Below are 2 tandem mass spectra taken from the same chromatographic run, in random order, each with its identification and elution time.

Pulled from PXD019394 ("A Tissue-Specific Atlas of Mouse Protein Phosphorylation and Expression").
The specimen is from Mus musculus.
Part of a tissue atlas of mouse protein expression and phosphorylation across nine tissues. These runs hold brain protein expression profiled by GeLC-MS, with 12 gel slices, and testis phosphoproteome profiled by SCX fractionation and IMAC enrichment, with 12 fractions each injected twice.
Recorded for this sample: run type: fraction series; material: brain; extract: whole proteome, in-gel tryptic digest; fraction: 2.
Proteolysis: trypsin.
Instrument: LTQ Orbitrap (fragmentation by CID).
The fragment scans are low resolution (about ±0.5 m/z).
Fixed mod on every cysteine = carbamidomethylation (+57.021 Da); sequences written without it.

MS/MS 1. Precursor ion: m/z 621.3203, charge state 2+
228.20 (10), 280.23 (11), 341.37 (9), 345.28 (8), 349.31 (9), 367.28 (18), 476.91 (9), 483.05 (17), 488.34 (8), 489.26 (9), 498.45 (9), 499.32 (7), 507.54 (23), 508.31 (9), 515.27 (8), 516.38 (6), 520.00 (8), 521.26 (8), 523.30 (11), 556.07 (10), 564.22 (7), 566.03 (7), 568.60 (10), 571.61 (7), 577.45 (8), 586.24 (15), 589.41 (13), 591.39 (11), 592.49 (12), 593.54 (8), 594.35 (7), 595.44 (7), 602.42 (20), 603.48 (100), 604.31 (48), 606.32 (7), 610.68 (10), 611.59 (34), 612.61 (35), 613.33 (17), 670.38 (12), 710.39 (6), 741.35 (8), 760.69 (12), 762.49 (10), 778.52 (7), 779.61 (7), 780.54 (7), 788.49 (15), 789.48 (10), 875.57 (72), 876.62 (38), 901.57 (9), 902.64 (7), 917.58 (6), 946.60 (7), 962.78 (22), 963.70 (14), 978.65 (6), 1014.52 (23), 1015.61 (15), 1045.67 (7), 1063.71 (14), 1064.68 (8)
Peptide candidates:
* VQLLHQGVSTC (0.99)
Marked peaks: b2 228.20, y2 280.23, b3 341.37, y3 367.28, y5 523.30, b5 591.39, prec-H2O++ 612.61, y7 788.49, b8 875.57, b8 isotope 876.62, y8 901.57, y8 isotope 902.64, b9 962.78, b9 isotope 963.70, y9 1014.52, y9 isotope 1015.61, b10-H2O 1045.67, b10 1063.71, b10 isotope 1064.68
Elution time: 37.9 minutes

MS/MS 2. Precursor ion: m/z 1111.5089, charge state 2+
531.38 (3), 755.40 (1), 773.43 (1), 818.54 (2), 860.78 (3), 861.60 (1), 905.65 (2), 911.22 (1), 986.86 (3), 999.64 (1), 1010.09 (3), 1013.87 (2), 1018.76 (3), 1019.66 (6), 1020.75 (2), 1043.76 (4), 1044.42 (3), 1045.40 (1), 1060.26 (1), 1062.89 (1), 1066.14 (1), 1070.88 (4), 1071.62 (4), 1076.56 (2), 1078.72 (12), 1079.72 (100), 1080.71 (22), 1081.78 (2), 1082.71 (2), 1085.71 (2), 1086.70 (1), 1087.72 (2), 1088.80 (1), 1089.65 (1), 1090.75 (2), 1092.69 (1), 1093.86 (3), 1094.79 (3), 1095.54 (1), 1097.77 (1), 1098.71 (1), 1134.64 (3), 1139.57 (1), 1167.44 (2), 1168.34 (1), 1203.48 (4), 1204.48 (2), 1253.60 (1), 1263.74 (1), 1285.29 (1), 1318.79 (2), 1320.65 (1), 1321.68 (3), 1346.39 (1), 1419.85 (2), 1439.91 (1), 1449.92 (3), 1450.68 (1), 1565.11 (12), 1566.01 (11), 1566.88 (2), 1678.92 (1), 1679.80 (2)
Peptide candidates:
* WPLM[+15.9949]NDEGEDNSSTVSIVGR (0.98)
Marked peaks: y5 531.38, y19++ 1018.76, y10 1019.66, y10 isotope 1020.75, b9-NH3 1071.62, y11 1134.64, b10 1203.48, b10 isotope 1204.48
Elution time: 56.4 minutes